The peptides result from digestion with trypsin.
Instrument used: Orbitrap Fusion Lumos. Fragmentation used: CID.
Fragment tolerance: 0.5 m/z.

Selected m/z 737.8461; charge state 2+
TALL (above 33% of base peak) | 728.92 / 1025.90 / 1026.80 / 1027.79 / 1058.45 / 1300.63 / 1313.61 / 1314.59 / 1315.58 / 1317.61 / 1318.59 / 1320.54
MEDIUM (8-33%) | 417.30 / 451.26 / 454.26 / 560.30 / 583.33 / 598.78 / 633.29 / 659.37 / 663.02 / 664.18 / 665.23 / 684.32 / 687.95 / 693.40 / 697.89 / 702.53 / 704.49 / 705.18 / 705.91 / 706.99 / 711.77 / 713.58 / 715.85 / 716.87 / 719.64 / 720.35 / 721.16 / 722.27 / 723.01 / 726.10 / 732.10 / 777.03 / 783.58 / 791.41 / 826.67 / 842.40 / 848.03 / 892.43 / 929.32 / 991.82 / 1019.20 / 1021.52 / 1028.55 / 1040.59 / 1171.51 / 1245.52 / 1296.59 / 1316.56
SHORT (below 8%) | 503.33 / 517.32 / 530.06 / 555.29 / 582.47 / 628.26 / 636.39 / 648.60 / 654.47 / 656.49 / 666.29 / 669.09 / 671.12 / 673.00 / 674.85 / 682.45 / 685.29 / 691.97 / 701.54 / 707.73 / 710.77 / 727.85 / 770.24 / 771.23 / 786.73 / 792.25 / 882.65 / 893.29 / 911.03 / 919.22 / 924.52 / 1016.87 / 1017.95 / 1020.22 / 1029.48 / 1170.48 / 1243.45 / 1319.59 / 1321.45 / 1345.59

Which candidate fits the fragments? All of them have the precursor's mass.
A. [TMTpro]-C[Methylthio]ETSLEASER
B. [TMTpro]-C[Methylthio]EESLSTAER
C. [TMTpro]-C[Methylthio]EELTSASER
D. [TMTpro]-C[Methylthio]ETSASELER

It's D: [TMTpro]-C[Methylthio]ETSASELER. For the b and y ions, the match counts are 10 for A, 6 for B, 6 for C and 15 for D.

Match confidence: very high, 99%
Peak labels:
417.30	y3
633.29	y5
704.49	y6
791.41	y7
892.43	y8
1021.52	y9
454.26	b1
583.33	b2
684.32	b3
771.23	b4
842.40	b5
929.32	b6
1058.45	b7
1171.51	b8
1300.63	b9
555.29	a2
656.49	a3
728.92	prec-H2O^2+
685.29	b3 13C
792.25	y7 13C
893.29	y8 13C